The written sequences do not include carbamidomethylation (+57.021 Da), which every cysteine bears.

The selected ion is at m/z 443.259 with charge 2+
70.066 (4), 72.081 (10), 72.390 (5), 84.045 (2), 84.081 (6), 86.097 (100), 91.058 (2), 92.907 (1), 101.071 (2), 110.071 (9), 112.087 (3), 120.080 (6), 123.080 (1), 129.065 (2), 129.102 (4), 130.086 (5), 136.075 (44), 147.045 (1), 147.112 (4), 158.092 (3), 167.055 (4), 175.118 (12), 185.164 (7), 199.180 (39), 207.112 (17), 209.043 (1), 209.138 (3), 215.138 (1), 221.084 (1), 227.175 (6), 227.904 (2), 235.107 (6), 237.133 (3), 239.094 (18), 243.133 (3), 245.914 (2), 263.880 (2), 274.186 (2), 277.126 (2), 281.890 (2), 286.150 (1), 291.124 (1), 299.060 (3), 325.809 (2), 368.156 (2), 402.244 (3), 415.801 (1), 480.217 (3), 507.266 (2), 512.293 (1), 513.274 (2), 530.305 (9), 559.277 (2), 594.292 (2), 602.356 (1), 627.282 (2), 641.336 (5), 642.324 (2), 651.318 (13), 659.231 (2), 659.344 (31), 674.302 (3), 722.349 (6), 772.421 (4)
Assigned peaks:
175.118	y1
274.186	y2
402.244	y3
530.305	y4
659.344	y5
772.421	y6
227.175	b2
158.092	y1-NH3
512.293	y4-H2O
513.274	y4-NH3
641.336	y5-H2O
642.324	y5-NH3
199.180	a2
215.138	int(IE-CO)
243.133	int(IE)
72.081	Imm-V
84.045	Imm-E-H2O
86.097	Imm-L/I
101.071	Imm-Q
112.087	Imm-R-NH3
Putative peptide: LIEQQVR - 99%
Elemental formula: C38H68N12O12
Bond coverage: 6 of 6
Residues whose order the peaks leave open: none

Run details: This one is from Nitrospira moscoviensis. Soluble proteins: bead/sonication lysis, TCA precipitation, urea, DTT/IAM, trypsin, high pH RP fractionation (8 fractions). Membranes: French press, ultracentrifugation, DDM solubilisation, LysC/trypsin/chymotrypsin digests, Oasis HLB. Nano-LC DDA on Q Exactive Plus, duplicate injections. Recorded for this sample: run type: fraction series; strain: M-1; genome: NZ_CP011801.1; material: cells; medium: NOB mineral salts medium with nitrite; setting: membrane bioreactor, steady state; extract: soluble protein fraction, high pH reversed-phase fractionated; fraction: high pH fraction 8. The enzyme used for digestion was trypsin.